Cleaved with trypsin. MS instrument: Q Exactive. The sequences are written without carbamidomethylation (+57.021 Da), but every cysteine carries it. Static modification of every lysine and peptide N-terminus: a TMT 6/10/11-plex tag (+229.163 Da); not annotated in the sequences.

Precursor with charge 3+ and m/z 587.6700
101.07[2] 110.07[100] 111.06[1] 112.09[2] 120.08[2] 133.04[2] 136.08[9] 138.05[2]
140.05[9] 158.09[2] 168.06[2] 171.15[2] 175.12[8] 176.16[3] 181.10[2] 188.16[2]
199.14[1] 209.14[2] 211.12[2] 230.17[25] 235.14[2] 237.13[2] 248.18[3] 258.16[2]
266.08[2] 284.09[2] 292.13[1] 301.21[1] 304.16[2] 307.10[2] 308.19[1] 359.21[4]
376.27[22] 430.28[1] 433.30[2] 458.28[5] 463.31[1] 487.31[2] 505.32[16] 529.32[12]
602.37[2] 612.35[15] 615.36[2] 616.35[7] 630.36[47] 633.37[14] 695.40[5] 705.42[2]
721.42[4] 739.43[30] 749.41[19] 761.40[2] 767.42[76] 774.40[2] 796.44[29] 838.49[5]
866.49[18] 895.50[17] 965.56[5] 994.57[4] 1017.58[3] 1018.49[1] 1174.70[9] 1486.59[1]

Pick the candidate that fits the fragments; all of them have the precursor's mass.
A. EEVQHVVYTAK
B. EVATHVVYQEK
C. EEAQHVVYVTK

Candidate B, EVATHVVYQEK.

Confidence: 99%
Identified fragments:
m/z 376.27: y1
m/z 505.32: y2
m/z 633.37: y3
m/z 796.44: y4
m/z 895.50: y5
m/z 994.57: y6
m/z 359.21: b1
m/z 458.28: b2
m/z 529.32: b3
m/z 630.36: b4
m/z 767.42: b5
m/z 866.49: b6
m/z 965.56: b7
m/z 487.31: y2-H2O
m/z 615.36: y3-H2O
m/z 616.35: y3-NH3
m/z 308.19: y3-H2O++
m/z 612.35: b4-H2O
m/z 749.41: b5-H2O
m/z 430.28: a2
m/z 602.37: a4
m/z 739.43: a5
m/z 838.49: a6
m/z 171.15: int. VV-CO
m/z 199.14: int. VV
m/z 209.14: int. HV-CO
m/z 237.13: int. HV
m/z 292.13: int. YQ
m/z 101.07: imm Q
m/z 110.07: imm H
m/z 136.08: imm Y
m/z 230.17: tag ion